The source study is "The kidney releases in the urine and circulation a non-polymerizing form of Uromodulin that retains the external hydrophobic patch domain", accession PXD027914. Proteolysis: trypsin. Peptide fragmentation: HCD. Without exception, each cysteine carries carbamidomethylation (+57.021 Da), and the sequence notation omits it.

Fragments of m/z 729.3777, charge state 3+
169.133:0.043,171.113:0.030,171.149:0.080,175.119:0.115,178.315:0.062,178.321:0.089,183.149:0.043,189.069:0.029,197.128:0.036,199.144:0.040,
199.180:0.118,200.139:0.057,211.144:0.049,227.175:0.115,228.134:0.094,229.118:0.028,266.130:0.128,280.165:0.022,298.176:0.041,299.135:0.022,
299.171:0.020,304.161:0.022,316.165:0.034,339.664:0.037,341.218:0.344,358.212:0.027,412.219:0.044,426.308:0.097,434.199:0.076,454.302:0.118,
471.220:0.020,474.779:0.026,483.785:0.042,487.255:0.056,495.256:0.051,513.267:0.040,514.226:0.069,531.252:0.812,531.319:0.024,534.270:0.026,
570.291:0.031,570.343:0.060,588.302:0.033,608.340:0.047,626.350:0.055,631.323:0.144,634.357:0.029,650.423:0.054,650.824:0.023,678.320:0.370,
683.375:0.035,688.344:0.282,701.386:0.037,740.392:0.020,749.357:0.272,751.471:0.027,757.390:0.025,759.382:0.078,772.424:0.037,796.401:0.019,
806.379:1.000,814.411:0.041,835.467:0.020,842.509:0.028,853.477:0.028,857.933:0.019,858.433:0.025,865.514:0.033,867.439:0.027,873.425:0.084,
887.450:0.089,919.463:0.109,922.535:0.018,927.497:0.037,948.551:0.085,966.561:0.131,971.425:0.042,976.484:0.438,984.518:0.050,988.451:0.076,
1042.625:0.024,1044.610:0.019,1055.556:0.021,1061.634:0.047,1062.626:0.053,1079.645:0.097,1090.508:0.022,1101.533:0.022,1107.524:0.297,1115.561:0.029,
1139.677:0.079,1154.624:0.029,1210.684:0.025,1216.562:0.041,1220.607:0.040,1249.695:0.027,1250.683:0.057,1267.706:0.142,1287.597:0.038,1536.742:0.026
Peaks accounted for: 171.149 -> a2; 175.119 -> y1; 199.144 -> b2; 304.161 -> y2; 316.165 -> y5(2+); 534.270 -> y4; 631.323 -> y5; 688.344 -> y6; 759.382 -> y7; 873.425 -> y8; 971.425 -> y9-NH3; 988.451 -> y9; 1101.533 -> y10; 1216.562 -> y11; 1287.597 -> y12
Peptide candidates:
1) VVPLFETLADLDNAGPVMER - 0.90
Modifications: none
Molecular formula: C97H156N24O31S
Backbone bonds with an ion: 12 of 19
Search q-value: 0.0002
Stretches of unproven order: P3-L8, V17-M18
Another precursor seems to contribute: LLNLPVTNTLMGLGAFPGSDR (3+, m/z 729.39): 227.175 -> b2; 341.218 -> b3; 434.199 -> y4; 454.302 -> b4; 531.252 -> y5; 650.423 -> b6; 678.320 -> y6; 749.357 -> y7; 751.471 -> b7; 806.379 -> y8; 865.514 -> b8; 919.463 -> y9; 966.561 -> b9; 976.484 -> y10; 1079.645 -> b10; 1107.524 -> y11; 1210.684 -> b11; 1220.607 -> y12; 1267.706 -> b12; 1536.742 -> y15